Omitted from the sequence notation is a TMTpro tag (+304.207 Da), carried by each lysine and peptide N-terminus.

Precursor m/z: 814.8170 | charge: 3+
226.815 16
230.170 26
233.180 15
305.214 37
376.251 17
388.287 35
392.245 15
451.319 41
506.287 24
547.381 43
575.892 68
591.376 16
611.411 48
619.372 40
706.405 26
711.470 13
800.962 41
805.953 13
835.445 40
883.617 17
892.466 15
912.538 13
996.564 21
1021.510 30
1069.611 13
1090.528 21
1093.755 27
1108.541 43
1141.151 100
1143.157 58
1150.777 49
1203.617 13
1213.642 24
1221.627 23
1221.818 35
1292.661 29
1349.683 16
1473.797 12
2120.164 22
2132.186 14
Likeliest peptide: SNISEGESIAGPLKK
How sure: 0.99
PTMs: only the fixed ones
Chemical formula: C89[13C]21H187N21[15N]6O33
Precursor mass error: -0.8 ppm
Share of listed intensity explained: 65%
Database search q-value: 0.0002
From protein: General secretion pathway protein F (Bd1595, Q6MMN1)
Location: 313-327
Organism: Bdellovibrio bacteriovorus
Measured neutral mass: 2441.429 Da
Order taken from the database: P12-L13
Fragment matches:
305.214 intact tag
392.245 b1
451.319 y1
506.287 b2
547.381 y4 2+
575.892 y5 2+
591.376 a3
611.411 y6 2+
619.372 b3
706.405 b4
711.470 y8 2+
835.445 b5
883.617 y2
892.466 b6
912.538 y12 2+
996.564 b14 2+
1021.510 b7
1090.528 b8-H2O
1093.755 y4
1108.541 b8
1150.777 y5
1203.617 b9-H2O
1221.627 b9
1221.818 y6
1292.661 b10
1349.683 b11

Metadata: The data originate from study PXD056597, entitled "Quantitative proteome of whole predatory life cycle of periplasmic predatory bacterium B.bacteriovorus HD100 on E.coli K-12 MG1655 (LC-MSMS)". The material is from Bdellovibrio bacteriovorus HD100. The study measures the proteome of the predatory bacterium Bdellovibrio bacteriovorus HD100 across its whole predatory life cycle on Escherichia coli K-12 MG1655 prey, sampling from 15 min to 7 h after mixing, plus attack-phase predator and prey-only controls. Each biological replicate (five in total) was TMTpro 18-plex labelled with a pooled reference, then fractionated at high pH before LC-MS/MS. Digestion enzyme: trypsin. Run on Orbitrap Fusion Lumos.